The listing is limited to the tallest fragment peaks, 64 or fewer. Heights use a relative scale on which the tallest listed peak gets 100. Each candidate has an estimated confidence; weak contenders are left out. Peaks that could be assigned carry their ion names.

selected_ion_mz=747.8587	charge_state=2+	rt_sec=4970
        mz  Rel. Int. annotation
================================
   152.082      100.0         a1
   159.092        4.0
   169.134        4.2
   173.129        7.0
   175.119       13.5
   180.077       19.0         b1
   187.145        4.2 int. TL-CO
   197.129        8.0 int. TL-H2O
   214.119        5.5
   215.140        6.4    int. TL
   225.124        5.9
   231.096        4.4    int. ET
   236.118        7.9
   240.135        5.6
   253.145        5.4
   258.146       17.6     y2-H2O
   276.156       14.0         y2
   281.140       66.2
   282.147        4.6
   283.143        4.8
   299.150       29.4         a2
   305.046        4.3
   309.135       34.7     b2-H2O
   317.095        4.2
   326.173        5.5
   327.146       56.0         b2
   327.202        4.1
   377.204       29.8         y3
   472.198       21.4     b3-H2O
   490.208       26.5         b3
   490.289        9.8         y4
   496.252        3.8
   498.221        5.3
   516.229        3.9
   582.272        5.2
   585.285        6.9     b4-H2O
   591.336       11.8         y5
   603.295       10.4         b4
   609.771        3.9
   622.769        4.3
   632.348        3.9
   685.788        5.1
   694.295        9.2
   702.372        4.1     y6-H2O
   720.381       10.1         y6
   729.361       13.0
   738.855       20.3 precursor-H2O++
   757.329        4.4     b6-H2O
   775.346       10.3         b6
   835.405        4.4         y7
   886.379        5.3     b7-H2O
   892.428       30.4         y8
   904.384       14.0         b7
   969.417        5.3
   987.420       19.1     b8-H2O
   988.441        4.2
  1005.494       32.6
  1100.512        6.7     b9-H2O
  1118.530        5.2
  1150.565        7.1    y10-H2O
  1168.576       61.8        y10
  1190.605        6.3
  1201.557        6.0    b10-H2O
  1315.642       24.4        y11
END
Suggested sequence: [Acetyl]-HFYIGDETLTEK
Estimated probability: 55%
Competing matches: -
Precursor neutral mass: 1493.703 Da

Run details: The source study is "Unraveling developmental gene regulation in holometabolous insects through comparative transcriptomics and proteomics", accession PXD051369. The biological source of the sample is Bombyx mori. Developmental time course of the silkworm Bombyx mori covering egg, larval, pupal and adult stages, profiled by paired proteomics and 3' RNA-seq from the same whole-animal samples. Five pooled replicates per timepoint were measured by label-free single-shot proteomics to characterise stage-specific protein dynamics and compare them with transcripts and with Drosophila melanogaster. Experimental condition: material: whole animal; time: pupa, day 3 post-pupation; stage: pupa. Proteolysis was carried out with trypsin. For these measurements the instrument was Orbitrap Exploris 480 and fragmentation was done by HCD.